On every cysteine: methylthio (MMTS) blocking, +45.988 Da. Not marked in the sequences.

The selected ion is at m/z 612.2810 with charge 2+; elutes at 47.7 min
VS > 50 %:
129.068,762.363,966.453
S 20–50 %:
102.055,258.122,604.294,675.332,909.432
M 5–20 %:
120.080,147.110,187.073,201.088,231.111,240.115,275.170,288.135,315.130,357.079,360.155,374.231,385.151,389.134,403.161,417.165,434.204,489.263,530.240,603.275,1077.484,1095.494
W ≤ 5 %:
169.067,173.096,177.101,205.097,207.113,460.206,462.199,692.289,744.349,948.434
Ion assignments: immonium E = 102.055 | immonium F = 120.080 | internal-GF-CO = 177.101 | internal-EG = 187.073 | internal-AE = 201.088 | internal-GF = 205.097 | y2 = 275.170 | b4 = 315.130 | a5 = 434.204 | b5 = 462.199 | y4 = 489.263 | parent-H2O²⁺ = 603.275 | y5 = 604.294 | y6 = 675.332 | y7-H2O = 744.349 | y7 = 762.363 | y8 = 909.432 | y9-H2O = 948.434 | y9 = 966.453 | y10-H2O = 1077.484 | y10 = 1095.494
Match: GAEGFSADDVQK
Reliability: 99%
Not ruled out: none
Mods: none
Chemical formula: C51H78N14O21
Explained intensity: 70%
Cleavages seen: 8 of 11
Source protein: GLOBIN domain-containing protein (HPBE_LOCUS23787, A0A183GM68)
Taxon: Heligmosomoides polygyrus
Measured neutral mass: 1222.547 Da

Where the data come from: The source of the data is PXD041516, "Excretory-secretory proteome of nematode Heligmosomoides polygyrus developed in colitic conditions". The sample was prepared from Heligmosomoides polygyrus bakeri. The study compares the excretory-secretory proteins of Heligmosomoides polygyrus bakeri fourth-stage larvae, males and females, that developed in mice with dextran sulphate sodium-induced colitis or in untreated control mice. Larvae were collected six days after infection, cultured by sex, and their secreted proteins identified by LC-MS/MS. L4 larvae collected 6 days post infection, cultured in vitro by sex; excretory-secretory proteins trypsin digested; LC-MS/MS on LTQ Orbitrap Elite (HCD); Mascot search against NCBInr Nematoda. Recorded for this sample: material: excretory-secretory products; time: L4 stage (6 days post infection). The digest was prepared with trypsin. The instrument in this experiment was LTQ Orbitrap Elite.